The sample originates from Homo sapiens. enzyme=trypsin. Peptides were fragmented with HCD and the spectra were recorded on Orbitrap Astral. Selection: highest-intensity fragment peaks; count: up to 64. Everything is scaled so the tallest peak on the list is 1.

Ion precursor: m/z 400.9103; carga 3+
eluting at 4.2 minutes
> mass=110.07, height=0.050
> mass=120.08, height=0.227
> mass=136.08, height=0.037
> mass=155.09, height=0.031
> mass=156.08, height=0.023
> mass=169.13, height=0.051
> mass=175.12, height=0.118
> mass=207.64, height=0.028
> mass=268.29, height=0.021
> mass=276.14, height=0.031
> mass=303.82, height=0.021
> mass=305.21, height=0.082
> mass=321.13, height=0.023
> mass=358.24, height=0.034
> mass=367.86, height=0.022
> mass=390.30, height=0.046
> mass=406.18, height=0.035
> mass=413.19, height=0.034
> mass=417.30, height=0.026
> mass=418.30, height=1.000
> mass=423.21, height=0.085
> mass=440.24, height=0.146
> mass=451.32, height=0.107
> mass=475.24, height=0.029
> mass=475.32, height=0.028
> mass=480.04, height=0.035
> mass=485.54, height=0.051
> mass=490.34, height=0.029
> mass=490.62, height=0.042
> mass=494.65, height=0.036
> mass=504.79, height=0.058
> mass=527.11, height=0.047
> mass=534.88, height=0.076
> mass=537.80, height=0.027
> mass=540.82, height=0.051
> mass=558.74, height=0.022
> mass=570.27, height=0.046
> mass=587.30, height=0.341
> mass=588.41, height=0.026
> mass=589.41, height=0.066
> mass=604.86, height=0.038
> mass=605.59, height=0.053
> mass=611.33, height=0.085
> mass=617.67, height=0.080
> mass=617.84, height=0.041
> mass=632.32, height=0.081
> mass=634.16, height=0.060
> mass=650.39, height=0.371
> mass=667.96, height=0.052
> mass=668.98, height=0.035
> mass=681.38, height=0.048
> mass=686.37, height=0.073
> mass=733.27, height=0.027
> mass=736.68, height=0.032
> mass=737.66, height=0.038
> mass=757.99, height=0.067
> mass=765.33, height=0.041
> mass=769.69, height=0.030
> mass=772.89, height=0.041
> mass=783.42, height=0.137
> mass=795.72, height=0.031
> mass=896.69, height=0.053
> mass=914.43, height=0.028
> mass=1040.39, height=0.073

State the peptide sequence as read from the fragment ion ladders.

For the precursor at m/z 400.9103 in charge state 3+, the neutral mass is 1199.709 Da.

The y ladder begins at 19.018 (water plus a proton) and is read from the C-terminus:
y1 175.12: +156.10 = R
y3 440.24: +265.12 = a gap that may be H + Q (this step gives no order)
y4 587.30: +147.06 = F
y5 686.37: +99.07 = V
y6 783.42: +97.05 = P
Subtracting the last y ion from MH+: 417.30 = L/I with the terminal +304.21

From these steps alone: [+304.2071]-LPVF<gap 265.12>R. Each L may be isoleucine.

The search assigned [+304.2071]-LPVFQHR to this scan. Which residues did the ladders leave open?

Gap 265.12 -> QH (265.117)
Calculated mass 1199.710 Da; observed 1199.709 Da.

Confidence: 0.99
Matched peaks:
  110.07 immonium H
  120.08 immonium F
  175.12 y1
  276.14 internal-FQ
  305.21 cleaved tag
  390.30 a1
  413.19 internal-FQH
  418.30 b1
  423.21 y3-NH3
  440.24 y3
  570.27 y4-NH3
  587.30 y4
  686.37 y5
  783.42 y6